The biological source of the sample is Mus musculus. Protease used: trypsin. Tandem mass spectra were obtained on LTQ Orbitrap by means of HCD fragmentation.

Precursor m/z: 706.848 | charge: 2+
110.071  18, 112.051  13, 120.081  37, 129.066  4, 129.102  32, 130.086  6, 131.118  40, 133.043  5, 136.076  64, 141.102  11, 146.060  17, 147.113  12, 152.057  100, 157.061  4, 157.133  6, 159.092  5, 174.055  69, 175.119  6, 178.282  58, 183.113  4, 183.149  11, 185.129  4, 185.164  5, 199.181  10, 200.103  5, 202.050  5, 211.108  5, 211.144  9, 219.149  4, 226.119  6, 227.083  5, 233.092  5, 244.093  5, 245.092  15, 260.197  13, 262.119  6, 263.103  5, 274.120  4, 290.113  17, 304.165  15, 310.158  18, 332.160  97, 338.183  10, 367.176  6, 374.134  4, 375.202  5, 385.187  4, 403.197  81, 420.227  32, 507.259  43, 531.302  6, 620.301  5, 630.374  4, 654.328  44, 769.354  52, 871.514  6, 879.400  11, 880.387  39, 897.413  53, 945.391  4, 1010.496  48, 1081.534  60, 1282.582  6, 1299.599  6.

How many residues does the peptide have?
It has 11 residues.

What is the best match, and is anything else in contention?
1) LW[+31.9898]ALQDFSC[+57.0215]LK, 90%

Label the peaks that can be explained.
b2 at 332.160, b3 at 403.197, y9 at 1081.534, y7 at 897.413, y6 at 769.354, y8 at 1010.496, y5 at 654.328, y4 at 507.259, y7-NH3 at 880.387, Imm-F at 120.081, y3 at 420.227, y1-H2O at 129.102, internal W[+31.9898]A at 290.113, a2 at 304.165, y2 at 260.197, y1 at 147.113, y7-H2O at 879.400, y1-NH3 at 130.086, y10 at 1299.599, internal W[+31.9898]A-CO at 262.119, internal AL-CO at 157.133, y10-NH3 at 1282.582, Imm-W at 159.092, a3 at 375.202, internal QD at 244.093, internal DF at 263.103, Imm-C(cam) at 133.043, internal AL at 185.129, internal C[+57.0215]L at 274.120

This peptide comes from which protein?
Transducin beta-like protein 3 (Tbl3, Q8C4J7), residues 547 to 557.